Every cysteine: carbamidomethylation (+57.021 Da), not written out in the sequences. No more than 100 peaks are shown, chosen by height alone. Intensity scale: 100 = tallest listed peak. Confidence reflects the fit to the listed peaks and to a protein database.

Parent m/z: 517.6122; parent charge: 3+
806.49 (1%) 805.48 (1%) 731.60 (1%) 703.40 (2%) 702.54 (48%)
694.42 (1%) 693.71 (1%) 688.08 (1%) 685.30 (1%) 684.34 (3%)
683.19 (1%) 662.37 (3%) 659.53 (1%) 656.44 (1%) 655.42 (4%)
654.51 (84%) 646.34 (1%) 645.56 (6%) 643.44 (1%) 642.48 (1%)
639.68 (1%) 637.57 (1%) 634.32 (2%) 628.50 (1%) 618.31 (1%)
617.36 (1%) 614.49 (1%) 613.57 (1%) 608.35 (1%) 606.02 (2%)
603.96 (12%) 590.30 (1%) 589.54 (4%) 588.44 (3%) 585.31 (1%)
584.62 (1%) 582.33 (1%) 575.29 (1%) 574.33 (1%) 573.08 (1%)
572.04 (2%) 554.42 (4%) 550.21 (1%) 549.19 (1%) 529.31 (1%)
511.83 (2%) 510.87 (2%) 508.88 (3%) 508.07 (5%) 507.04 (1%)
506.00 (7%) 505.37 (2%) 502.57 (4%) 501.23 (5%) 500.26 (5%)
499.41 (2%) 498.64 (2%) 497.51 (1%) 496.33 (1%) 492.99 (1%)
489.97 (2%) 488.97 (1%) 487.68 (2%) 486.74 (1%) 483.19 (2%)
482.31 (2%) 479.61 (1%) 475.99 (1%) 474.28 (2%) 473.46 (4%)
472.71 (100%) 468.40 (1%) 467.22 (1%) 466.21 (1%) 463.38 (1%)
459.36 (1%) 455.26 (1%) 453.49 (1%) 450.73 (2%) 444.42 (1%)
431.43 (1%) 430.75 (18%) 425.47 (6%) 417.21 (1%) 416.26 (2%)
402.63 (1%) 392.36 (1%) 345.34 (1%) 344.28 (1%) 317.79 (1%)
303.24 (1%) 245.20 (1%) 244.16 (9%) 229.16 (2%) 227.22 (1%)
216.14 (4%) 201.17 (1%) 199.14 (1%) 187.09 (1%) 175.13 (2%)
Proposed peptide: GWTVEELKSNFLK [0.99]
Mods: none; Chemical formula: C72H111N17O21; Explained intensity: 66%; Backbone bonds with an ion: 5 of 12; Stretches of unproven order: G1-W2, L7-K8, S9-K13
What each peak is: a2 = 216.14, b2 = 244.16, y7^2 = 425.47, y11-H2O^3 = 430.75, b8^2 = 472.71, y9^2 = 554.42, y10^2 = 603.96, y11^2 = 654.51, b6-H2O = 684.34, b6-H2O 13C = 685.30, b6 or b12^2 = 702.54

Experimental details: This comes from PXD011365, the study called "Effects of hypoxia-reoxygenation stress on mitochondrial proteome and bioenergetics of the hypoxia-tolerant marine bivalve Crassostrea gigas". The material is from Magallana gigas. Sample details: material: gill mitochondria; extract: phosphoprotein-enriched mitochondrial proteins. Protein cleavage by trypsin. Low-resolution MS/MS; allow 0.5 m/z on fragment masses.